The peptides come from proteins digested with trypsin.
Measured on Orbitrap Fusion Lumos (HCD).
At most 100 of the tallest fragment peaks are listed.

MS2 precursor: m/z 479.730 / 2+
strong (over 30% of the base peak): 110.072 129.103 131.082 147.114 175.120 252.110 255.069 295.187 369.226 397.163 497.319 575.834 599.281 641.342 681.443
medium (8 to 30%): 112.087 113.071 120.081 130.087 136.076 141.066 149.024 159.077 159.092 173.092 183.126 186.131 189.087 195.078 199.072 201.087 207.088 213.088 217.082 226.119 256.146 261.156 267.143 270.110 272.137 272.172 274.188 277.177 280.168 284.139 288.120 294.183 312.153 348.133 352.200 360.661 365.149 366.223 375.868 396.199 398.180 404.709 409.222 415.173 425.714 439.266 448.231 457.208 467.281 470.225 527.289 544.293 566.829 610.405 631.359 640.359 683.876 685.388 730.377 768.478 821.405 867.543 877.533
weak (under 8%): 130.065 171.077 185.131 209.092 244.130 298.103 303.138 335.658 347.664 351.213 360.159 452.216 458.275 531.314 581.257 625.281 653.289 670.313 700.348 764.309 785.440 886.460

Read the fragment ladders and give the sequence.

Precursor m/z 479.730 at 2+ works out to 957.445 Da neutral mass.

Reading from the C-terminal end, the y series starts at water plus a proton (19.018):
y1 147.114: +128.096 = K
y2 261.156: +114.042 = N
y4 544.293: +283.137 = a gap (could be P + W, in either order)
y6 821.405: +277.112 = a gap (could be N + Y, in either order)
From the final y ion to the whole peptide (MH+): 137.05 = H

The b ions, taken from the N-terminus, build up from a proton (1.007):
b2 252.110: +251.103 = a gap (could be H + N, in either order)
b3 415.173: +163.063 = Y

b 252.110 plus y 821.405 differs from the neutral mass plus two protons by 114.05 = N

Putting the steps together: HNY[gap 283.137]NK. This is not a full sequence.

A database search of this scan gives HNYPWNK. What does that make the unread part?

283.137: PW, 283.132 by calculation
Peptide mass: 957.446 Da (calculated).

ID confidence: 0.95
Labelled peaks:
  129.103 y1-18
  110.072 Imm-H
  397.163 b3-18
  147.114 y1
  252.110 b2
  415.173 b3
  261.156 y2
  544.293 y4
  130.087 y1-17
  159.092 Imm-W
  136.076 Imm-Y
  821.405 y6
  244.130 y2-17